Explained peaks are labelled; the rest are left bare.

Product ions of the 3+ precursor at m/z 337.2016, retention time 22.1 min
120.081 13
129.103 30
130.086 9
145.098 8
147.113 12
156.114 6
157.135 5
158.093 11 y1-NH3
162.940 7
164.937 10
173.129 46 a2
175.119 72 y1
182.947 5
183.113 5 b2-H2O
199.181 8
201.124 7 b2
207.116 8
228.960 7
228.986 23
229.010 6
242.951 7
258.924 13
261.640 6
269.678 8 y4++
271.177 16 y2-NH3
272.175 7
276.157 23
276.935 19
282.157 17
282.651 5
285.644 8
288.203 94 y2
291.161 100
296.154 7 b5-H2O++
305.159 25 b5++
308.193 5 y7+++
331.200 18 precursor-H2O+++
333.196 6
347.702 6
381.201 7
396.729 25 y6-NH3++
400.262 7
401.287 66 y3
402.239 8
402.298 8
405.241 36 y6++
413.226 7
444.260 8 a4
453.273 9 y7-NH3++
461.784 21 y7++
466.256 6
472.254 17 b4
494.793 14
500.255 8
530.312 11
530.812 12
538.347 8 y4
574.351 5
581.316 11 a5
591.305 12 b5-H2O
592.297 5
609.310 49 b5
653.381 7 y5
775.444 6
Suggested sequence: SIRDHILR, firm
Chemical formula: C43H76N16O12 | Calculated mass: 1008.5829 Da | Precursor mass error: +0.1 ppm | Share of listed intensity explained: 55% | Precursor neutral mass: 1008.583 Da | Order not fixed by the main ion series: none

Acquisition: Sample details: organism: Metallosphaera javensis; material: whole cells; treatment: none (host monoculture). The proteins were cleaved with trypsin. Acquisition details: instrument Orbitrap Exploris 480, fragmentation HCD.